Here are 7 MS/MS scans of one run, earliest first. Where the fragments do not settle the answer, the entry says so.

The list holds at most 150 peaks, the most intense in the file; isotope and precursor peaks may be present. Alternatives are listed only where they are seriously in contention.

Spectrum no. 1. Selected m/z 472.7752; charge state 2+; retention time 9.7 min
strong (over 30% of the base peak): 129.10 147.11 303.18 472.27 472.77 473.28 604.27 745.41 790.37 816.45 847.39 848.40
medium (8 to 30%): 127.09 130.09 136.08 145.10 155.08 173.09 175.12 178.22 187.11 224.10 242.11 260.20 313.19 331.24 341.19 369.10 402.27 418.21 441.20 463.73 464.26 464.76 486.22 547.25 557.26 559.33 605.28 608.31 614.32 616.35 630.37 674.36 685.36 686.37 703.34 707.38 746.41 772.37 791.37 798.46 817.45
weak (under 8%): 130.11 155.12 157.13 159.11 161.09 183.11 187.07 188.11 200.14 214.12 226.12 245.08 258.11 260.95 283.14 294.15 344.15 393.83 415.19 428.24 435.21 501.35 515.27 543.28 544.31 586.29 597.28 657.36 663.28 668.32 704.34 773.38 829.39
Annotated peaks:
* 129.10 = y1-H2O
* 130.09 = y1-NH3
* 130.11 = y1-H2O isotope
* 147.11 = y1
* 183.11 = b2-NH3
* 200.14 = b2
* 260.20 = y2
* 331.24 = y3
* 344.15 = int DEV
* 402.27 = y4
* 415.19 = int ADEV
* 464.26 = parent-NH3++
* 501.35 = y5
* 543.28 = b5
* 597.28 = b6-NH3
* 614.32 = b6
* 630.37 = y6
* 657.36 = a7
* 668.32 = b7-NH3
* 685.36 = b7
* 745.41 = y7
* 746.41 = y7 isotope
* 816.45 = y8
* 817.45 = y8 isotope
Best candidate: KADEVAALK
Reliability: 99%
Elemental formula: C41H73N11O14
Share of listed intensity explained: 29%

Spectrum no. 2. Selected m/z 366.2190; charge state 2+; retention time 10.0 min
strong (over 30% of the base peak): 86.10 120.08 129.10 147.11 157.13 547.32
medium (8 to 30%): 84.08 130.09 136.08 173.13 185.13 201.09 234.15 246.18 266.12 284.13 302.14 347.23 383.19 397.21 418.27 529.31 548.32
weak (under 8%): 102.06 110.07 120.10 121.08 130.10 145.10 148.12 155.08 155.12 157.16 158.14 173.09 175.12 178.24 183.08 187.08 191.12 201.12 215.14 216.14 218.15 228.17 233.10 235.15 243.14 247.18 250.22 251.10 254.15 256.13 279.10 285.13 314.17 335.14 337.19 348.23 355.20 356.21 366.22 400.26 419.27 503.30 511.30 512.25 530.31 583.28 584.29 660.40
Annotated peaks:
* 86.10 = immonium L/I
* 102.06 = immonium E
* 130.09 = y1-NH3
* 147.11 = y1
* 148.12 = y1 isotope
* 157.13 = a2
* 158.14 = a2 isotope
* 185.13 = b2
* 201.12 = y2-NH3
* 215.14 = int LE-CO
* 218.15 = y2
* 243.14 = int LE
* 314.17 = b3
* 383.19 = b4-H2O
* 400.26 = y4-H2O
* 418.27 = y4
* 419.27 = y4 isotope
* 529.31 = y5-H2O
* 530.31 = y5-H2O isotope
* 547.32 = y5
* 548.32 = y5 isotope
* 660.40 = y6
Best candidate: ALESLAK
Reliability: 70%

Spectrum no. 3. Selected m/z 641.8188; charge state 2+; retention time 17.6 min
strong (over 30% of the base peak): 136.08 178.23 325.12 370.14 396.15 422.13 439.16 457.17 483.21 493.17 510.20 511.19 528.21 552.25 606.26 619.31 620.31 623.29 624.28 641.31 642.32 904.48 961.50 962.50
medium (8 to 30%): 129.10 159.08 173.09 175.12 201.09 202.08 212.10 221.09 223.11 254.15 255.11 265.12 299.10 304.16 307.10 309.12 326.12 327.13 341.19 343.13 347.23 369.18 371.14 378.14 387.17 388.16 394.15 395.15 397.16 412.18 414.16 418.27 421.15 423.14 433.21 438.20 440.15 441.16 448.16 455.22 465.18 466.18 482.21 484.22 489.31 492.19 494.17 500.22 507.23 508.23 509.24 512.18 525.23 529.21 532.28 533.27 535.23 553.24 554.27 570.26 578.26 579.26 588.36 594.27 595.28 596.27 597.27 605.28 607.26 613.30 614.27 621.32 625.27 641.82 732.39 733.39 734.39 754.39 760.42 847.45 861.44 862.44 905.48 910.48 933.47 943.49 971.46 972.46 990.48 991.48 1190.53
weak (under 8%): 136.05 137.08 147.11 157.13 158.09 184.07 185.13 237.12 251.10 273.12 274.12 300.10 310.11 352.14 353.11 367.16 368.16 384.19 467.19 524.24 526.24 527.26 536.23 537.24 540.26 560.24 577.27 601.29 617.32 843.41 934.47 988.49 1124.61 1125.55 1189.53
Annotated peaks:
* 129.10 = y1-H2O
* 136.08 = immonium Y
* 137.08 = immonium Y isotope
* 147.11 = y1
* 159.08 = b2
* 347.23 = y3
* 418.27 = y4
* 489.31 = y5
* 554.27 = y12-NH3++
* 588.36 = y6
* 641.82 = parent++
* 760.42 = y8
* 847.45 = y9
* 904.48 = y10
* 905.48 = y10 isotope
* 943.49 = y11-H2O
* 961.50 = y11
* 962.50 = y11 isotope
Best candidate: ASYGGSGDVAASIK
Reliability: 98%
Elemental formula: C54H87N15O21
Share of listed intensity explained: 16%
Likely also present: KVAAETDDGTAELSVEER (3+), giving y1 175.12, y3 433.21, y4 532.28, y5 619.31, y6 732.39, y7 861.44

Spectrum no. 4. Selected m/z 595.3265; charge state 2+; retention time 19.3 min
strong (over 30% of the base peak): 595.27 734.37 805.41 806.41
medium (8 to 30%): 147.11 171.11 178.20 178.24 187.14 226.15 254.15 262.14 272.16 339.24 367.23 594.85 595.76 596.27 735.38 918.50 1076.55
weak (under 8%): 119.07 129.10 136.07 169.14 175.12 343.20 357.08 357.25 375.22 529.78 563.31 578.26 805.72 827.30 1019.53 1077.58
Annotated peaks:
* 129.10 = y1-H2O
* 147.11 = y1
* 171.11 = b2
* 254.15 = b3-H2O
* 262.14 = y2
* 272.16 = b3
* 343.20 = int GTIA
* 367.23 = b4-H2O
* 375.22 = y3
* 529.78 = y11-H2O++
* 563.31 = y5
* 734.37 = y7
* 735.38 = y7 isotope
* 805.41 = y8
* 806.41 = y8 isotope
* 918.50 = y9
* 1019.53 = y10
* 1076.55 = y11
Best candidate: LGTIAGNTSLDK
Reliability: 99%
Elemental formula: C50H88N14O19
Share of listed intensity explained: 59%

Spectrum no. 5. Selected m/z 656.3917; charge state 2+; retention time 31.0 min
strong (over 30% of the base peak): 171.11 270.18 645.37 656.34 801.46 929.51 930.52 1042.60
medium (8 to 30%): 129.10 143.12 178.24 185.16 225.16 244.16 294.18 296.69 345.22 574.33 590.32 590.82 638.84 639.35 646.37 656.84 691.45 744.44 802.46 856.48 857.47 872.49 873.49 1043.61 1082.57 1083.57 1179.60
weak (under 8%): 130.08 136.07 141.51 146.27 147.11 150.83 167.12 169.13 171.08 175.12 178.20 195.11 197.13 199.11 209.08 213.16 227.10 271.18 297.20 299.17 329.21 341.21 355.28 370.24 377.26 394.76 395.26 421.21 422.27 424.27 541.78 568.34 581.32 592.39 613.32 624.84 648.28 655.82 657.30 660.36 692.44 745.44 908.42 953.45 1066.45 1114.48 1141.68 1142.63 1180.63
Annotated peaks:
* 143.12 = a2
* 171.11 = b2
* 175.12 = y1
* 213.16 = int VL
* 270.18 = b3
* 271.18 = b3 isotope
* 299.17 = int LGAG
* 345.22 = y3
* 422.27 = b5-H2O
* 568.34 = b7
* 574.33 = y6
* 645.37 = y7
* 646.37 = y7 isotope
* 744.44 = y8
* 745.44 = y8 isotope
* 801.46 = y9
* 802.46 = y9 isotope
* 872.49 = y10
* 873.49 = y10 isotope
* 929.51 = y11
* 930.52 = y11 isotope
* 1042.60 = y12
* 1043.61 = y12 isotope
* 1141.68 = y13
Best candidate: VAVLGAGVAGATVAR
Reliability: 99%
Elemental formula: C57H102N18O17
Share of listed intensity explained: 52%

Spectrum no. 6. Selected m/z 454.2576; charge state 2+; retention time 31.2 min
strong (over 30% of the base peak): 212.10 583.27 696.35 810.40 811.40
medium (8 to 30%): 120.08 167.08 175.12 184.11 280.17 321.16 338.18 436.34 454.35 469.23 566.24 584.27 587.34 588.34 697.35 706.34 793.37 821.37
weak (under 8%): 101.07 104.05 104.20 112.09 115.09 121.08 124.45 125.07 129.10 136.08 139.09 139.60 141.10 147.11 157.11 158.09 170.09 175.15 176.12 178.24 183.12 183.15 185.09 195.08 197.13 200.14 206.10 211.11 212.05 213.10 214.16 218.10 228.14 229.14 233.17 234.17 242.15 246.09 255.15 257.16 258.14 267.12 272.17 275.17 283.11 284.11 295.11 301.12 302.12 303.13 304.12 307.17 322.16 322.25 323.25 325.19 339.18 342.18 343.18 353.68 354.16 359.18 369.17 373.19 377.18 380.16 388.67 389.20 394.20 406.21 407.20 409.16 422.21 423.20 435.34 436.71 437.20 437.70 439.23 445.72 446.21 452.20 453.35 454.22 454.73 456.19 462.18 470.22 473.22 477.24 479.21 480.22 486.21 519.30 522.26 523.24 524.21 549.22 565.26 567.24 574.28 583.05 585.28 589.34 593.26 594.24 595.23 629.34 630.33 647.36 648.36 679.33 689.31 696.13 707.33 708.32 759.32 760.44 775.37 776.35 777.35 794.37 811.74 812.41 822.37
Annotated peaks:
* 101.07 = immonium Q
* 104.05 = immonium M
* 120.08 = immonium F
* 121.08 = immonium F isotope
* 129.10 = y1-H2O
* 147.11 = y1
* 233.17 = a2
* 258.14 = y2-NH3
* 275.17 = y2
* 406.21 = y3
* 519.30 = y4
* 630.33 = y5-NH3
* 647.36 = y5
* 648.36 = y5 isotope
* 760.44 = y6
Best candidate: FLQIMQK
Reliability: 70%

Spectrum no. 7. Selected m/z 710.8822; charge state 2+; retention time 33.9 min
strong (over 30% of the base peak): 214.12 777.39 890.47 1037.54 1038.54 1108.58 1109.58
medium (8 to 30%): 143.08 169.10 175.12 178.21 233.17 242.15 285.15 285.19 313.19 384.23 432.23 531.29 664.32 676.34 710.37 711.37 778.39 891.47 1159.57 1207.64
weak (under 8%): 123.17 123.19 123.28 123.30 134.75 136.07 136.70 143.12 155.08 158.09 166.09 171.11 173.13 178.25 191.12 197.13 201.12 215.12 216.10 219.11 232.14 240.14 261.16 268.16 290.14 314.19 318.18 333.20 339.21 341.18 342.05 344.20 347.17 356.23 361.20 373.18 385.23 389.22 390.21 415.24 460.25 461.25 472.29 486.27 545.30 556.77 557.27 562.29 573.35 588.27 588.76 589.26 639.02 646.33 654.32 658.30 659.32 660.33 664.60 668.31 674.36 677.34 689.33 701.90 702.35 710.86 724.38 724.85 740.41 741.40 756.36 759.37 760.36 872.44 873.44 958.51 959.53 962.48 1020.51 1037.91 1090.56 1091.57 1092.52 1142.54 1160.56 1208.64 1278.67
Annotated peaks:
* 143.08 = b2
* 143.12 = int AV-CO
* 158.09 = y1-NH3
* 171.11 = int AV
* 175.12 = y1
* 191.12 = int AF-CO
* 214.12 = b3
* 215.12 = b3 isotope
* 219.11 = int AF
* 233.17 = int FI-CO
* 242.15 = int AAV
* 261.16 = int FI
* 285.19 = a4
* 313.19 = b4
* 314.19 = b4 isotope
* 318.18 = int VAF
* 356.23 = a5
* 373.18 = y3-NH3
* 384.23 = b5
* 385.23 = b5 isotope
* 389.22 = int AVAF
* 390.21 = y3
* 461.25 = y4
* 531.29 = b6
* 562.29 = y5
* 676.34 = y6
* 677.34 = y6 isotope
* 759.37 = y7-H2O
* 760.36 = y7-NH3
* 777.39 = y7
* 778.39 = y7 isotope
* 890.47 = y8
* 891.47 = y8 isotope
* 1020.51 = y9-NH3
* 1037.54 = y9
* 1038.54 = y9 isotope
* 1090.56 = y10-H2O
* 1108.58 = y10
* 1109.58 = y10 isotope
* 1207.64 = y11
* 1208.64 = y11 isotope
* 1278.67 = y12
Best candidate: AAAVAFITNTASQR
Reliability: 99%
Elemental formula: C61H101N19O20
Share of listed intensity explained: 71%

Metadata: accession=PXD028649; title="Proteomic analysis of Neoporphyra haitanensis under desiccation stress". Sampled organism(s): Pyropia haitanensis. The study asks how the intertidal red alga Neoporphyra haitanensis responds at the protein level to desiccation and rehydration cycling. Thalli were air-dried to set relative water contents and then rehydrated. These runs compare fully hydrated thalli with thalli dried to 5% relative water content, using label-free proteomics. Freeze-dried thalli lysed in SDT buffer, acetone-precipitated, trypsin-digested, desalted; peptides fractionated and analysed by nano-LC (Easy-nLC 1200, PepMap C18) MS/MS on an Orbitrap Fusion Lumos; label-free quantification. The sample: material: thalli; treatment: desiccation to 5% relative water content. Enzymatic digestion was performed using trypsin. Data were collected with HCD fragmentation on Orbitrap Fusion Lumos.